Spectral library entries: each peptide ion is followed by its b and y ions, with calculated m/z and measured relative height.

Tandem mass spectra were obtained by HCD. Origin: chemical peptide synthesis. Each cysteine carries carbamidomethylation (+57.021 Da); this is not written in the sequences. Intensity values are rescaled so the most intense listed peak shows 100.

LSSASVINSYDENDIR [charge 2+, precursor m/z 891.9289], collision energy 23
175.119 13 y1
201.123 7 b2
288.203 20 y2
359.193 9 b4
446.225 11 b5
517.273 13 y4
545.293 25 b6
646.315 14 y5
658.377 11 b7
761.342 28 y6
772.420 8 b8
791.871 9 y14++
835.387 16 y15++
924.406 27 y7
1011.438 45 y8
1125.481 97 y9
1238.565 100 y10
1337.633 21 y11
1424.665 25 y12

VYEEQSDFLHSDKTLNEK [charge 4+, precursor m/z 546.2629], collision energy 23
147.113 9 y1
263.139 49 b2
392.182 8 b3
444.570 7 y11+++
482.912 3 y12+++
511.923 11 y13+++
521.224 4 b4
536.275 12 y9++
554.609 14 y14+++
592.817 9 y10++
597.623 21 y15+++
598.284 6 b15+++
640.638 100 y16+++
649.283 3 b5
666.351 16 y11++
694.992 79 y17+++
723.865 12 y12++
767.381 28 y13++
831.410 11 y14++
895.931 11 y15++
896.923 5 b15++

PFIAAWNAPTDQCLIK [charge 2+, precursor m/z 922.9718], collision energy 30
147.113 6 y1
245.128 100 b2
260.197 6 y2
358.213 49 b3
373.281 3 y3
429.250 33 b4
487.752 1 y8++
500.287 28 b5
533.312 11 y4
661.370 18 y5
686.366 10 b6
776.397 5 y6
800.409 7 b7
871.446 10 b8
877.445 3 y7
974.498 61 y8
1045.535 28 y9
1069.547 1 b10
1159.578 24 y10
1184.573 1 b11
1345.657 22 y11
1416.694 12 y12
1472.663 1 b13
1487.731 11 y13
1600.815 2 y14

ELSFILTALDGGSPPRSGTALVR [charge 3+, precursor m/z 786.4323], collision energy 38
175.119 51 y1
243.134 29 b2
274.187 6 y2
330.166 18 b3
477.234 8 b4
527.312 20 y10++
627.849 100 y13++
685.363 17 y14++
703.403 9 b6
703.410 9 y7
741.905 20 y15++
777.423 26 y16++
827.944 56 b16++
827.947 56 y17++
884.489 65 y18++
941.031 29 y19++
1014.565 9 y20++
1053.616 10 y10
1058.081 11 y21++

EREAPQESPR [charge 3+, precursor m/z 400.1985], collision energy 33
136.589 2 y2++
175.119 32 y1
272.172 20 y2
286.151 8 b2
292.145 7 b5++
357.182 8 y6++
359.204 40 y3
415.194 28 b3
486.231 100 b4
488.246 61 y4
583.283 6 b5
616.305 14 y5
711.342 7 b6
713.358 3 y6

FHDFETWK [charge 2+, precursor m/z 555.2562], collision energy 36
147.113 45 y1
285.135 100 b2
333.192 44 y2
400.162 37 b3
434.240 26 y3
481.722 58 y7++
547.230 7 b4
563.282 8 y4
676.273 9 b5
710.351 23 y5
777.320 6 b6
825.378 53 y6
962.437 5 y7

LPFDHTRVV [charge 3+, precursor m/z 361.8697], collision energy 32
118.086 11 y1
306.185 53 y5++
363.698 21 y6++
373.256 17 y3
437.233 37 y7++
474.303 61 y4
485.759 36 y8++
611.362 100 y5
726.389 92 y6
873.458 59 y7

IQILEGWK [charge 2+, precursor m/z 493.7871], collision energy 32
147.113 12 y1
242.150 73 b2
316.674 3 y5++
333.192 14 y2
355.234 8 b3
390.214 44 y3
437.245 1 y7++
468.318 1 b4
519.256 31 y4
632.340 45 y5
654.382 1 b6
745.424 100 y6
873.483 23 y7

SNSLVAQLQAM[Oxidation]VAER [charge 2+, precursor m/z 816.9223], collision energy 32
175.119 19 y1
202.082 43 b2
289.114 62 b3
304.162 11 y2
375.199 27 y3
402.198 36 b4
474.267 17 y4
501.267 16 b5
572.304 8 b6
621.302 13 y5
692.340 35 y6
700.362 4 b7
813.446 4 b8
820.398 54 y7
933.482 47 y8
1061.541 43 y9
1132.578 100 y10
1231.646 36 y11
1344.730 4 y12

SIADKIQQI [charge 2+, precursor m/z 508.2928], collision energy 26
132.102 5 y1
201.123 43 b2
260.160 7 y2
272.160 5 b3
378.716 1 b7++
388.219 4 y3
408.235 1 y7++
442.745 3 b8++
464.777 1 y8++
501.303 1 y4
515.282 2 b5
628.366 4 b6
629.398 3 y5
744.425 13 y6
756.425 11 b7
815.462 100 y7
884.484 7 b8
928.546 1 y8

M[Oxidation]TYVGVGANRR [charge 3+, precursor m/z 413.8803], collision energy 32
175.119 15 y1
249.090 8 b2
287.164 7 y5++
336.699 8 y6++
365.209 100 y7++
414.744 89 y8++
496.275 87 y9++
546.799 22 y10++
573.322 10 y5
672.390 5 y6
729.411 7 y7
828.480 1 y8